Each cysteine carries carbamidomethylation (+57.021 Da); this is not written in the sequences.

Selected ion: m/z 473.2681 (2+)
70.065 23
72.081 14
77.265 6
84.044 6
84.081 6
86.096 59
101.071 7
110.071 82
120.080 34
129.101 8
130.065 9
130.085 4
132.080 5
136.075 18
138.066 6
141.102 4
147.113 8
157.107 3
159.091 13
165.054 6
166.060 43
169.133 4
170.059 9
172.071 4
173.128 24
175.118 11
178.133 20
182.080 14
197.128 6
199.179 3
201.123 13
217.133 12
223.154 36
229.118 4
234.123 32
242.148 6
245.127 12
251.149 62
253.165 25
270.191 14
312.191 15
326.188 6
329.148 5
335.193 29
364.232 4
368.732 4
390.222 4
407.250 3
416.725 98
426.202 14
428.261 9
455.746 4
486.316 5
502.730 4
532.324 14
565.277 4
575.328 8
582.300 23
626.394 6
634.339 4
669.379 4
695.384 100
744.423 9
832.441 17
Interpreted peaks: 84.08 Imm-K-NH3, 86.10 Imm-L/I, 110.07 Imm-H, 120.08 Imm-F, 129.10 y1-H2O, 130.09 y1-NH3, 147.11 y1, 223.15 a2, 251.15 b2, 416.73 y6++, 695.38 y5, 832.44 y6
Candidate sequences: {"LHFKLCK": 0.60}
Neutral mass: 944.522 Da

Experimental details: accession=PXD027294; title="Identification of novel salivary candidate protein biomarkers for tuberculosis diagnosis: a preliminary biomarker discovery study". Sampled organism(s): Homo sapiens. Salivary proteins methanol/chloroform precipitated, FASP trypsin digestion, C18 desalting; nanoLC C18 (60 min 6-40% acetonitrile gradient) on Q Exactive Orbitrap, top-10 data-dependent acquisition, positive mode. Sample details: material: saliva. Digestion protease: trypsin. For these measurements the instrument was Q Exactive and fragmentation was done by HCD.